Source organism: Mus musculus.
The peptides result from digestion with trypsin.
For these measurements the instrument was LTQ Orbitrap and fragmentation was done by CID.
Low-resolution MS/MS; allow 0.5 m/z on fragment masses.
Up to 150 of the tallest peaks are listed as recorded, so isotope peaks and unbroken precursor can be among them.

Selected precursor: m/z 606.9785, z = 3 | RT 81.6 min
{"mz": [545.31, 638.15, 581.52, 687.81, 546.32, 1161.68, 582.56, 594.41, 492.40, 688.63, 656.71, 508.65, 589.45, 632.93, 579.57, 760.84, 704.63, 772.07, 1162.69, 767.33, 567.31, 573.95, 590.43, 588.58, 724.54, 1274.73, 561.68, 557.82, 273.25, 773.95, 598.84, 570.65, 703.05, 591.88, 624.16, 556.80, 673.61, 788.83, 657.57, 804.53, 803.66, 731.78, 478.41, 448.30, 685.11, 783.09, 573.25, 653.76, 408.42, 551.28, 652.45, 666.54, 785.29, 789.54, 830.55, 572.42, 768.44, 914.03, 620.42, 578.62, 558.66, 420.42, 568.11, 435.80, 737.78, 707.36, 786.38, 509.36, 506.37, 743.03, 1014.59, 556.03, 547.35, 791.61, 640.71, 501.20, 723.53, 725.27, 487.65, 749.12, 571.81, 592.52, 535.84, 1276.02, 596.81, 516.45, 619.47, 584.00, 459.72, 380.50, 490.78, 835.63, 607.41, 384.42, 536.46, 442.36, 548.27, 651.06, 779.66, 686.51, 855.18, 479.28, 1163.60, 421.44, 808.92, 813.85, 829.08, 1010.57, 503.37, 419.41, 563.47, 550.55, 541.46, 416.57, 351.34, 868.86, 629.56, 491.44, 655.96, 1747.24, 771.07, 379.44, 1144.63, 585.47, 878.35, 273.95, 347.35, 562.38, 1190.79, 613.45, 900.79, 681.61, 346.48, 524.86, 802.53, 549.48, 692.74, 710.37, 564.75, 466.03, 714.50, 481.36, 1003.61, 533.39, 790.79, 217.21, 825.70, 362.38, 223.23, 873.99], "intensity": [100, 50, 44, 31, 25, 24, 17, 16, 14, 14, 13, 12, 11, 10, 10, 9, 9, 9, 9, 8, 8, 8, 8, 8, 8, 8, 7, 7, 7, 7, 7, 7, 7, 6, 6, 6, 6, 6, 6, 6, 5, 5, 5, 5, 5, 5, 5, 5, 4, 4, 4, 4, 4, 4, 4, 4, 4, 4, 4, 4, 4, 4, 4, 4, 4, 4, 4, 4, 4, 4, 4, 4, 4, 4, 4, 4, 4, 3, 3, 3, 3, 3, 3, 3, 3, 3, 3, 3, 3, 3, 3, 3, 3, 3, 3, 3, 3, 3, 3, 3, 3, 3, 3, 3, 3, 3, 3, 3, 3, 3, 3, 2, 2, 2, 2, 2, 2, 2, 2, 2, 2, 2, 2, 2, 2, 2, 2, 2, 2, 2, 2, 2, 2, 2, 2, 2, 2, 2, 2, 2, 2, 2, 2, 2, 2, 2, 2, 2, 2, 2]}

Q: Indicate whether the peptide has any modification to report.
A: Modifications to report: none.

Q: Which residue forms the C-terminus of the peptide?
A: R (arginine).

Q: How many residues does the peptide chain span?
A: Its length is 15 residues.

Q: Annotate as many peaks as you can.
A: y3 (347.35); y4 (448.30); y5 (545.31); y9²⁺ (508.65); y13²⁺ (760.84); b5 (656.71); b8 (1014.59); b9 (1161.68); b9²⁺ (581.52); b10²⁺ (638.15); y5 isotope (546.32); b5 isotope (657.57); b9 isotope (1162.69)

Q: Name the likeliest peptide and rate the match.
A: WLLNEFPNFIPTDGR, 0.99

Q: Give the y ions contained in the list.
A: y3, y4, y5, y9 and y13.

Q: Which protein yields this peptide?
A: Contactin-2 (Cntn2, Q61330), residues 170 to 184.